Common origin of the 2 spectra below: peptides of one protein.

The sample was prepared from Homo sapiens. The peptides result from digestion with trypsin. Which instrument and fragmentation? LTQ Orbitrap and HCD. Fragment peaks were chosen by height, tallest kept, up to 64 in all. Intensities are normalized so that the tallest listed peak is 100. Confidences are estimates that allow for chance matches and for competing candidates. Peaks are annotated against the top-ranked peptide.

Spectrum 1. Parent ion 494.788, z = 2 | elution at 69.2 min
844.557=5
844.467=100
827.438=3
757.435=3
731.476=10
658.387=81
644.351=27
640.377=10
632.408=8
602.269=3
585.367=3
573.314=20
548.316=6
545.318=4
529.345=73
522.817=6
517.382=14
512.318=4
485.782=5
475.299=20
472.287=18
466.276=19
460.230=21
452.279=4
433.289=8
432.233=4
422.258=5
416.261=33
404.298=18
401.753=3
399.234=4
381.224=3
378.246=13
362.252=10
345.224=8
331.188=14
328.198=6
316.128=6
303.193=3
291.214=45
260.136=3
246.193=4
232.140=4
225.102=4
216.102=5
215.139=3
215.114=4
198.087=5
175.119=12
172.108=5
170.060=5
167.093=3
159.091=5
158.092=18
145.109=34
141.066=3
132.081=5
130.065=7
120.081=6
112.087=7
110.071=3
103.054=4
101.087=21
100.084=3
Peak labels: 175.12 y1 +R; 232.14 y2 +G; 345.22 y3 +L; 416.26 y4 +A; 529.35 y5 +L; 658.39 y6 +E; 331.19 b1 +(+144.10)-W; 460.23 b2 +E; 573.31 b3 +L; 644.35 b4 +A; 757.44 b5 +L; 158.09 y1-NH3; 215.11 y2-NH3; 328.20 y3-NH3; 399.23 y4-NH3; 512.32 y5-NH3; 640.38 y6-H2O; 303.19 a1; 432.23 a2; 545.32 a3; 485.78 precursor-H2O 2+; 112.09 immonium R-NH3; 159.09 immonium W; 145.11 intact tag
Proposed sequence: (+144.10)-WELALGR
P(correct): 99%
Other contenders: none close

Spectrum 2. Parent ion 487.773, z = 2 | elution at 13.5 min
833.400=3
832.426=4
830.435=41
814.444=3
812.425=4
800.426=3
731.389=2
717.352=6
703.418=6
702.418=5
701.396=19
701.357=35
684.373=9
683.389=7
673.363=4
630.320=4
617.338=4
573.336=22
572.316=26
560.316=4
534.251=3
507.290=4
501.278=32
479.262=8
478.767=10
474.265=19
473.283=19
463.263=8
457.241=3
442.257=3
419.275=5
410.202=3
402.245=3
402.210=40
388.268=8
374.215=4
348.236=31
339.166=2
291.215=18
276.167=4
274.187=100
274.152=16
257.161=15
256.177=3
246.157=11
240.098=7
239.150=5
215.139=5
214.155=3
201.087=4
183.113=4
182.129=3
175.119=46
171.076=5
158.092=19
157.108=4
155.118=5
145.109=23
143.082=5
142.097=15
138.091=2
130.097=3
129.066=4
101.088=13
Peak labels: 175.12 y1 +R; 274.19 y2 +V; 474.27 y4 +AE; 573.34 y5 +V; 701.40 y6 +Q; 274.15 b1 +(+144.10)-E; 402.21 b2 +Q; 501.28 b3 +V; 572.32 b4 +A; 701.36 b5 +E; 800.43 b6 +V; 157.11 y1-H2O; 158.09 y1-NH3; 256.18 y2-H2O; 257.16 y2-NH3; 457.24 y4-NH3; 683.39 y6-H2O; 684.37 y6-NH3; 246.16 a1; 374.22 a2; 473.28 a3; 673.36 a5; 478.77 precursor-H2O 2+; 479.26 precursor-NH3 2+; 201.09 AE internal; 145.11 intact tag
Proposed sequence: (+144.10)-EQVAEVR
P(correct): 99%
Other contenders: none close

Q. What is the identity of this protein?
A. Apolipoprotein E (APOE, P02649).

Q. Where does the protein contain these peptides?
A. WELALGR (44-50), EQVAEVR (252-258).

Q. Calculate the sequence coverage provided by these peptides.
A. The peptides include 14 of the 317 residues of the protein (4%).